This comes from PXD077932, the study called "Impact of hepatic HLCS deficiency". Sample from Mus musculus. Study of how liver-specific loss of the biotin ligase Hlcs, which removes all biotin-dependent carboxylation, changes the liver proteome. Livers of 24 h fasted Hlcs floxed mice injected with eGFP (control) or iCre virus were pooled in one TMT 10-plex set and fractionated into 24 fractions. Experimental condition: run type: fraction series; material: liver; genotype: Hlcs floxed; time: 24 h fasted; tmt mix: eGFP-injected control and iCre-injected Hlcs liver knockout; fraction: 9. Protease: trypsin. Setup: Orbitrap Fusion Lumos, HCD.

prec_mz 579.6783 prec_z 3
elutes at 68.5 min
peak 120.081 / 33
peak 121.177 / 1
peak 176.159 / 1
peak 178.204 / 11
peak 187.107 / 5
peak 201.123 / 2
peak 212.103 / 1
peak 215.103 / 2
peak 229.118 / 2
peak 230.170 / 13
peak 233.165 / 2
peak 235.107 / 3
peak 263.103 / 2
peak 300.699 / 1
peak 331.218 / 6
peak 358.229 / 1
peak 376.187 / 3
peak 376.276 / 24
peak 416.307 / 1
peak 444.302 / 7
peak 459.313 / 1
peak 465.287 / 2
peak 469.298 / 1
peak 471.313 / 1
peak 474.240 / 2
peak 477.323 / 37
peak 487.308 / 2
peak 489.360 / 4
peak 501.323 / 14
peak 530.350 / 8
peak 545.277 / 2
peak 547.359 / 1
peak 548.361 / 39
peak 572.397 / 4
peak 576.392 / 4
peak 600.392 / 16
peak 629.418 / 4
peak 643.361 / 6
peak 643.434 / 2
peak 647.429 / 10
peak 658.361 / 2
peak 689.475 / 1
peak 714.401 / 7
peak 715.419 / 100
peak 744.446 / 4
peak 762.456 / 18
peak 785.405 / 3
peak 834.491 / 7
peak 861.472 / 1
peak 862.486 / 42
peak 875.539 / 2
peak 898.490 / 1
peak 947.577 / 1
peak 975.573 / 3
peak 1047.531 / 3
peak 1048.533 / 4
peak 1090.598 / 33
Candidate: (tmt)-TLGVDFIDVATK(tmt)
Confidence in the match: 99%
Mods: a TMT 6/10/11-plex tag on the N-terminus and a TMT 6/10/11-plex tag on K12
Bonds covered: 11 of 11
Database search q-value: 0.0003
Source protein: Carbamoyl-phosphate synthase [ammonia], mitochondrial (Cps1, Q8C196)
Observed mass: 1736.013 Da
Order not shown by the fragments: none
What each peak is:
  120.081 F immonium
  187.107 internal VD-28
  201.123 internal ID-28
  215.103 internal VD
  229.118 internal ID
  230.170 whole tag
  235.107 internal DF-28
  263.103 internal DF
  331.218 b1
  376.187 internal DFI
  376.276 y1
  416.307 a2
  444.302 b2
  459.313 y2-18
  477.323 y2
  501.323 b3
  530.350 y3-18
  548.361 y3
  572.397 a4
  600.392 b4
  629.418 y4-18
  647.429 y4
  715.419 b5
  744.446 y5-18
  762.456 y5
  834.491 a6
  862.486 b6
  875.539 y6
  947.577 a7
  975.573 b7
  1090.598 b8